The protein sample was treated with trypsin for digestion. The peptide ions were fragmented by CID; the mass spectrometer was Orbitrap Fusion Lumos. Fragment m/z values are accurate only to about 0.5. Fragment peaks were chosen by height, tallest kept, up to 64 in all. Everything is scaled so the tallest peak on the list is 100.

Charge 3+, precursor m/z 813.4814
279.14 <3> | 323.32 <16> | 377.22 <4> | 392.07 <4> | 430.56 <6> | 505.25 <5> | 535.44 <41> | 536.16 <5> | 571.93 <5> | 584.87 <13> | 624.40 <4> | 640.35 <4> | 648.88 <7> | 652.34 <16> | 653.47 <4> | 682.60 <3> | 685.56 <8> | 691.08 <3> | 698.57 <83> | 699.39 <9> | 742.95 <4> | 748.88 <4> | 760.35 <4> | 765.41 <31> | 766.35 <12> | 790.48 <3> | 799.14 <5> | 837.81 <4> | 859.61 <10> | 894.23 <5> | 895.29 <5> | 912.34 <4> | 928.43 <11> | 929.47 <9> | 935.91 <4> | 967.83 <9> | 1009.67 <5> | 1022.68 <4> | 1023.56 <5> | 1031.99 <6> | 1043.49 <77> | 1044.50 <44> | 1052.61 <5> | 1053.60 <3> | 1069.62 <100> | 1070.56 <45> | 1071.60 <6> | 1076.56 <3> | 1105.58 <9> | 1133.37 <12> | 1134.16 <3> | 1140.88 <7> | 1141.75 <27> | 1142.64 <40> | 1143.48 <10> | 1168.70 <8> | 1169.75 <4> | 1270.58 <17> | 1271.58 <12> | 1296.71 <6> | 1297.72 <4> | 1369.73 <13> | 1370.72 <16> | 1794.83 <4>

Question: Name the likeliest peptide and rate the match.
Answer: (+229.16)-FQFLYDVQVPIVDK(+229.16)IR
Chance of being right: 99%

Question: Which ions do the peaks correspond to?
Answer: 323.32 = y(3)²⁺, 377.22 = b(1), 505.25 = b(2), 535.44 = y(7)²⁺, 584.87 = y(8)²⁺, 624.40 = a(3), 648.88 = y(9)²⁺, 652.34 = b(3), 653.47 = b(3) 13C, 685.56 = b(9)²⁺, 698.57 = y(10)²⁺, 760.35 = y(4), 765.41 = b(4), 766.35 = b(4) 13C, 790.48 = b(11)²⁺, 859.61 = y(5), 894.23 = y(13)²⁺, 928.43 = b(5), 967.83 = y(14)²⁺, 1022.68 = y(15)-H2O²⁺, 1043.49 = b(6), 1044.50 = b(6) 13C, 1052.61 = y(7)-NH3, 1053.60 = y(7)-NH3 13C, 1069.62 = y(7), 1070.56 = y(7) 13C, 1076.56 = b(14)²⁺, 1142.64 = b(7), 1143.48 = b(7) 13C, 1168.70 = y(8), 1169.75 = y(8) 13C, 1270.58 = b(8), 1271.58 = b(8) 13C, 1296.71 = y(9), 1297.72 = y(9) 13C, 1369.73 = b(9)

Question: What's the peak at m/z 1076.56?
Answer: What appears at m/z 1076.56 is b(14)²⁺, namely the first 14 residues (FQFLYDVQVPIVDK), charge 2+.